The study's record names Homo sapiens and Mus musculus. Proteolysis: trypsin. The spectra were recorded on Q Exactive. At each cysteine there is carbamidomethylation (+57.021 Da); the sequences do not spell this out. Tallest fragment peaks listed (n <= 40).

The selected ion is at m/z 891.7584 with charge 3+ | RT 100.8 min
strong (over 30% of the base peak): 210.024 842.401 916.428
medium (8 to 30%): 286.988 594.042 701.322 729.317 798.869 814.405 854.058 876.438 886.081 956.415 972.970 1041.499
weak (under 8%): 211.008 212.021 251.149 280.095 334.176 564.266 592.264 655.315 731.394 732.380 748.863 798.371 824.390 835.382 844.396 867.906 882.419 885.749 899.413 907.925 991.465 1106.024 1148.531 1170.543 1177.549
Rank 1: LGYEEHIPGQTRDWN[Deamidated]EELQTTR (confidence 0.90)
Modifications: deamidation on N15 | Chemical formula: C115H173N33O41 | Calculated monoisotopic mass: 2672.2467 Da | Mass error: +2.5 ppm | Bond coverage: 10 of 21 | Stretches of unproven order: G2-Y3, G9-D13, E16-R22
Labelled peaks:
ion	m/z
HI internal	251.15
b3	334.18
a5	564.27
b5	592.26
PGQTRD internal	655.32
a6	701.32
b6	729.32
b13 2+	748.86
a7	814.41
b7-H2O	824.39
b7	842.40
y21 3+	854.06
y14 2+	867.91
y7	876.44
prec-H2O 3+	885.75
prec-NH3 3+	886.08
b15 2+	899.41
y15-NH3 2+	907.93
y15 2+	916.43
y16 2+	972.97
y8	991.47
y17 2+	1041.50
y18 2+	1106.02
y19 2+	1170.54
y9	1177.55